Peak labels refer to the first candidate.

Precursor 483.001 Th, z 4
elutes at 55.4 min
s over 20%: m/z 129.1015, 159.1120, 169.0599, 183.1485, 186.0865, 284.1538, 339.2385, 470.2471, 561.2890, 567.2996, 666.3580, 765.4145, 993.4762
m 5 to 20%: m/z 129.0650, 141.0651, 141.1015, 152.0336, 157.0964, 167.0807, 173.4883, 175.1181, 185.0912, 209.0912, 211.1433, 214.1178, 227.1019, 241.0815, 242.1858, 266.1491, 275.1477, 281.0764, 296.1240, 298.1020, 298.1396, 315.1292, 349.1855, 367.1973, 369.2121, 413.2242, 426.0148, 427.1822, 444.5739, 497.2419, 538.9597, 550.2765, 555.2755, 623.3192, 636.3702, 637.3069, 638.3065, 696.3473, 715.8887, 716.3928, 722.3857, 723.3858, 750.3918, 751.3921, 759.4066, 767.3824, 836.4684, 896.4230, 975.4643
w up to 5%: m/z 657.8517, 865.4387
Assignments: 993.4762 (y9), 567.2996 (y5), 186.0865 (b2), 666.3580 (y12²⁺), 284.1538 (y5²⁺), 169.0599 (b2-NH3), 339.2385 (int. PLK), 561.2890 (y10²⁺), 183.1485 (int. PL-CO), 470.2471 (y4), 185.0912 (int. PS), 497.2419 (y9²⁺), 167.0807 (int. PS-H2O), 211.1433 (int. PL), 767.3824 (y7), 175.1181 (y1), 444.5739 (y12³⁺), 298.1020 (b3-NH3), 636.3702 (int. PLKPEA), 315.1292 (b3), 427.1822 (int. PEAE), 242.1858 (int. LK), 209.0912 (int. EP-H2O), 227.1019 (int. EP), 759.4066 (y14²⁺), 716.3928 (y13²⁺ iso1), 696.3473 (y6), 157.0964 (int. PS-CO), 975.4643 (y9-H2O), 896.4230 (y8), 275.1477 (y5-H2O²⁺), 298.1396 (int. PEA), 550.2765 (y5-NH3), 715.8887 (y13²⁺), 413.2242 (y3), 538.9597 (y15³⁺)
Hits: {"GQEPSVPLKPEAEPGTHR": "99%"}
Mods: none
Formula: C83H133N25O28
Matched intensity: 71%
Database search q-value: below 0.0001
Organism: Mus musculus
Order taken from the database: G1-Q2, P7-L8, T16-H17

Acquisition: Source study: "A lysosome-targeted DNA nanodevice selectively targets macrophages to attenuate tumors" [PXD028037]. Sample species: Mus musculus. Cleaved with trypsin. Spectra were acquired by HCD fragmentation; the instrument was Orbitrap Fusion Lumos.